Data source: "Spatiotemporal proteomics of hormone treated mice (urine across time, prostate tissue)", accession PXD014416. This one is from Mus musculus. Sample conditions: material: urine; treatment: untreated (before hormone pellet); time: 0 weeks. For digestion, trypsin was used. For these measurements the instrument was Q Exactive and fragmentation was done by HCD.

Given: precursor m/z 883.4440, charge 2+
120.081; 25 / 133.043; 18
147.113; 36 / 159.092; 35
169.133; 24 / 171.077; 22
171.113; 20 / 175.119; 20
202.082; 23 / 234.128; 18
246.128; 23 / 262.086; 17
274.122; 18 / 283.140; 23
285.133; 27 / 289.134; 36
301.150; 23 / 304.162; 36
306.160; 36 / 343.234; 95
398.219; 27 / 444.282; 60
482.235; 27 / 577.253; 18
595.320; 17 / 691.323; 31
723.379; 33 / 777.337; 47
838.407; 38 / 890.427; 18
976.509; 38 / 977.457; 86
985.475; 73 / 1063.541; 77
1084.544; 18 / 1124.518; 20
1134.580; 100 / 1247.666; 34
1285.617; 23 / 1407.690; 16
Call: LGSTC(cam)LASGW(diox)GSITPVK 0.85
Modifications: carbamidomethylation on C5 and dioxidation on W10
Molecular formula: C76H124N20O26S
Theoretical neutral mass: 1764.8716 Da
Share of listed intensity explained: 38%
Taxon: Mus musculus
Precursor neutral mass: 1764.873 Da
Order not shown by the fragments: L1-G2, S3-T4, G9-I13, P15-V16
Peak annotations: Imm-C(cam) 133.043, y1 147.113, Imm-W 159.092, b2 171.113, y3 343.234, y4 444.282, y9 976.509, y10 1063.541, y11 1134.580, y12 1247.666, y13 1407.690